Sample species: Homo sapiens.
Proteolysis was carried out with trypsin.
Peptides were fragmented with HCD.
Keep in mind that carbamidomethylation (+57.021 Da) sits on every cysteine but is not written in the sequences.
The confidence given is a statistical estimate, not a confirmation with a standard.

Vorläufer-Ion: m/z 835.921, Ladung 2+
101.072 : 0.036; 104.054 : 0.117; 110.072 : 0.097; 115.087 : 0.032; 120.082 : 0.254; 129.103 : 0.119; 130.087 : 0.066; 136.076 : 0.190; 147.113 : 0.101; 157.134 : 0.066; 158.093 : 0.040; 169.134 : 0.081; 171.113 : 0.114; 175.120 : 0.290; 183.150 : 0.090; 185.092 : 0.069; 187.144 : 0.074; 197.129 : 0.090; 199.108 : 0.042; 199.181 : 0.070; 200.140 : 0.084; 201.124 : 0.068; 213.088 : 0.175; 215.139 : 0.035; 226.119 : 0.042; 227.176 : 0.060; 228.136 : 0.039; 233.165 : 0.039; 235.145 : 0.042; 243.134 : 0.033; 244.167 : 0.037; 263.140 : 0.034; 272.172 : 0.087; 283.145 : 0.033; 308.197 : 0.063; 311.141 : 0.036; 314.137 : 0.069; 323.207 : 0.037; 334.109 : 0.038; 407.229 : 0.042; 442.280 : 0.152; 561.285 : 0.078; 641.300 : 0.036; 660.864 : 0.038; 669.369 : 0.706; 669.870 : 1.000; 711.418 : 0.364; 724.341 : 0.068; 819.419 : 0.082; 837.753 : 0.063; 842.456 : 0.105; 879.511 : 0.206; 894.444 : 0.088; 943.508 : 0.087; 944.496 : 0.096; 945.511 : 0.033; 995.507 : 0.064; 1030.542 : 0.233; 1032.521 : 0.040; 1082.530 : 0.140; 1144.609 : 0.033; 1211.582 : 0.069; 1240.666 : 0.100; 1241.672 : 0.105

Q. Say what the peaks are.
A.
175.120	y1 +R
442.280	y4 +PGL
711.418	y7 +PTA
842.456	y8 +M
943.508	y9 +T
1030.542	y10 +S
669.369	y13(2+) +PPL
334.109	b3 +MSD
641.300	b6 +PPL
158.093	y1-NH3
226.119	APG internal
308.197	PPL internal
104.054	M immonium
669.870	y13(2+)+i

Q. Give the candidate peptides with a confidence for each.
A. MSDPPLSTMPTAPGLR 99%

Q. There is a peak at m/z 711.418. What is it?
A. The annotation at m/z 711.418 is y7, which stands for the last 7 residues (PTAPGLR), charge 1+.

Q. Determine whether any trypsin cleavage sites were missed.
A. Zero missed sites.

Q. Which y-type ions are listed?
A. y1, y4, y7, y8, y9, y10 and y13.